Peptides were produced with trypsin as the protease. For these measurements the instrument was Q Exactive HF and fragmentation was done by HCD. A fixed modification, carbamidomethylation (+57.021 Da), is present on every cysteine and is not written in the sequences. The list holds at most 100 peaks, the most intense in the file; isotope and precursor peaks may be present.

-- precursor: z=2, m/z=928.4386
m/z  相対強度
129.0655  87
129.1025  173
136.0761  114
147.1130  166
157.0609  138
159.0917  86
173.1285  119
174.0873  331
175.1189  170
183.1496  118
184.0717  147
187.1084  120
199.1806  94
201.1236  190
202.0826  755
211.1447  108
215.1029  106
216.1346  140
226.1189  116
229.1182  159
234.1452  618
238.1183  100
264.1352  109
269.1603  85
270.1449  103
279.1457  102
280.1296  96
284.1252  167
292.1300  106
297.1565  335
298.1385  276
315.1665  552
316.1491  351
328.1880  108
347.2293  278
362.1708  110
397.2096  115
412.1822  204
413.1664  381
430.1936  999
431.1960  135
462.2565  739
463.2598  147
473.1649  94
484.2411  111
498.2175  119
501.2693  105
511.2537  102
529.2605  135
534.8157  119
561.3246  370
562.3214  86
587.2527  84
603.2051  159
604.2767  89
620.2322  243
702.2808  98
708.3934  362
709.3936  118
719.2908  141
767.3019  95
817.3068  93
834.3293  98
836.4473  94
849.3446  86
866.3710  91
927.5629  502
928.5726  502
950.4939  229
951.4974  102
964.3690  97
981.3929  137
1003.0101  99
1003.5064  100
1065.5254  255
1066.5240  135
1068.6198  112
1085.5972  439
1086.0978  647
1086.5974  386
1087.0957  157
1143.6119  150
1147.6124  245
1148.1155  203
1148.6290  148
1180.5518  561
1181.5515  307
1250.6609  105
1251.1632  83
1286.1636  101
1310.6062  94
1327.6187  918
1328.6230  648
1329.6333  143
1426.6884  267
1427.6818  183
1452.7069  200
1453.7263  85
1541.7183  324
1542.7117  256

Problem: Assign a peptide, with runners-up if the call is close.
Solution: {"NSLDVFDDNQFVDISK": 0.99}

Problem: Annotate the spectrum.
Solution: 129.1025 y1-H2O, 147.1130 y1, 173.1285 internal-SL-CO, 174.0873 a2, 184.0717 b2-H2O, 187.1084 internal-DV-CO, 201.1236 internal-SL, 202.0826 b2, 215.1029 internal-DV, 216.1346 y2-H2O, 229.1182 internal-LD, 234.1452 y2, 297.1565 b3-H2O, 298.1385 b3-NH3, 315.1665 b3, 316.1491 internal-SLD, 328.1880 internal-LDV, 347.2293 y3, 362.1708 internal-DVF, 412.1822 b4-H2O, 413.1664 b4-NH3, 430.1936 b4, 431.1960 b4 13C, 462.2565 y4, 463.2598 y4 13C, 473.1649 internal-DDNQ, 501.2693 a5, 511.2537 b5-H2O, 529.2605 b5, 561.3246 y5, 708.3934 y6, 709.3936 y6 13C, 836.4473 y7, 950.4939 y8, 951.4974 y8 13C, 1065.5254 y9, 1066.5240 y9 13C, 1180.5518 y10, 1181.5515 y10 13C, 1327.6187 y11, 1328.6230 y11 13C, 1329.6333 y11 13C2, 1426.6884 y12, 1427.6818 y12 13C, 1541.7183 y13, 1542.7117 y13 13C

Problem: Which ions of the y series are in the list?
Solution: y1, y2, y3, y4, y5, y6, y7, y8, y9, y10, y11, y12 and y13.